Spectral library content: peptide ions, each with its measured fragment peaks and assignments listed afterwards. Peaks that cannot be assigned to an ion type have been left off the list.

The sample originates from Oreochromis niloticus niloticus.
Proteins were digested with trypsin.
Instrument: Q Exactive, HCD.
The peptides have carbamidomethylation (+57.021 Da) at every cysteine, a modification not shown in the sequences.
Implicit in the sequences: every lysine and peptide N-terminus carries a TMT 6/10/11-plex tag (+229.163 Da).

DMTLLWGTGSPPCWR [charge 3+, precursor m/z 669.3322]
104.053/28 <imm(M)>;
112.087/27 <imm(R-NH3)>;
141.066/30 <int(GT-H2O)>;
158.092/29 <y1-NH3>;
159.077/53 <int(GT)>;
159.092/1000 <imm(W)>;
175.119/146 <y1>;
230.170/126 <intact tag>;
244.108/30 <int(WG)>;
258.090/37 <int(PC)>;
309.644/41 <y4++>;
345.197/98 <b1>;
355.143/29 <int(PPC)>;
358.170/143 <y5++>;
361.198/34 <y2>;
448.242/28 <a2>;
476.237/93 <b2>;
521.229/24 <y3>;
549.290/47 <a3>;
559.275/77 <b3-H2O>;
577.285/331 <b3>;
601.255/29 <y4-NH3>;
618.282/177 <y4>;
662.374/92 <a4>;
672.359/61 <b4-H2O>;
690.369/535 <b4>;
698.307/88 <y5-NH3>;
715.334/304 <y5>;
775.458/56 <a5>;
802.366/71 <y6>;
803.453/381 <b5>;
859.388/110 <y7>;
960.434/49 <y8>;
999.447/75 <y9-H2O>;
1017.456/126 <y9>;
1185.520/26 <y10-H2O>;
1203.536/25 <y10>
How sure: 99%

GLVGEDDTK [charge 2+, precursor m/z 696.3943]
230.171/1000 <intact tag>;
259.197/58 <a1>;
287.192/292 <b1>;
372.282/237 <a2>;
376.277/349 <y1>;
400.277/463 <b2>;
471.351/113 <a3>;
477.325/669 <y2>;
499.345/253 <b3>;
556.368/86 <b4>;
592.352/230 <y3>;
657.415/45 <a5>;
685.410/106 <b5>;
687.389/125 <parent-H2O++>;
707.380/113 <y4>;
800.437/221 <b6>;
836.423/41 <y5>;
875.433/20 <y6-H2O>;
893.443/284 <y6>;
915.464/360 <b7>;
992.510/159 <y7>;
1016.513/84 <b8>;
1105.600/48 <y8>
How sure: 99%

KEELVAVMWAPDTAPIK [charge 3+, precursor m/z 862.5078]
104.054/50 <imm(M)>;
159.092/389 <imm(W)>;
185.092/49 <int(PD-CO)>;
213.087/125 <int(PD)>;
230.171/233 <intact tag>;
293.710/60 <y3++>;
296.125/85 <int(PDT-H2O)>;
314.135/154 <int(PDT)>;
358.739/25 <b2++>;
376.277/413 <y1>;
385.173/111 <int(APDT)>;
423.260/126 <b3++>;
479.804/218 <b4++>;
485.794/48 <y7++>;
489.361/66 <y2>;
529.338/381 <b5++>;
564.857/943 <b6++>;
586.414/839 <y3>;
605.348/94 <y9-H2O++>;
614.391/1000 <b7++>;
657.451/120 <y4>;
679.911/488 <b8++>;
758.502/146 <y5>;
772.951/60 <b9++>;
808.469/85 <b10++>;
845.511/45 <b3>;
873.527/58 <y6>;
958.595/67 <b4>;
970.578/521 <y7>;
1041.617/90 <y8>;
1057.668/75 <b5>;
1128.707/139 <b6>;
1358.818/115 <b8>;
1615.927/25 <b10>
How sure: 99%

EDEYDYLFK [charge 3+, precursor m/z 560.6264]
102.056/111 <imm(E)>;
120.081/859 <imm(F)>;
136.076/1000 <imm(Y)>;
230.171/293 <intact tag>;
251.103/29 <int(YD-CO)>;
279.098/40 <int(YD)>;
359.214/26 <b1>;
376.277/510 <y1>;
474.242/95 <b2>;
506.321/36 <y2-NH3>;
523.346/574 <y2>;
575.289/31 <a3>;
603.284/170 <b3>;
636.429/91 <y3>;
766.349/47 <b4>;
881.375/515 <b5>;
1016.444/33 <a6>;
1044.438/90 <b6>
How sure: 99%

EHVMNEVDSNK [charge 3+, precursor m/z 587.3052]
102.056/154 <imm(E)>;
104.053/228 <imm(M)>;
110.072/246 <imm(H)>;
230.171/1000 <intact tag>;
244.094/161 <int(NE)>;
246.092/57 <int(MN)>;
248.640/194 <b2++>;
298.174/440 <b3++>;
359.214/156 <b1>;
363.695/155 <b4++>;
376.277/524 <y1>;
420.716/446 <b5++>;
468.279/70 <a2>;
485.238/231 <b6++>;
490.321/238 <y2>;
496.273/869 <b2>;
567.347/59 <a3>;
577.356/431 <y3>;
595.341/397 <b3>;
674.367/49 <y4-H2O>;
675.359/52 <y4-NH3>;
692.380/577 <y4>;
726.383/187 <b4>;
791.450/166 <y5>
How sure: 99%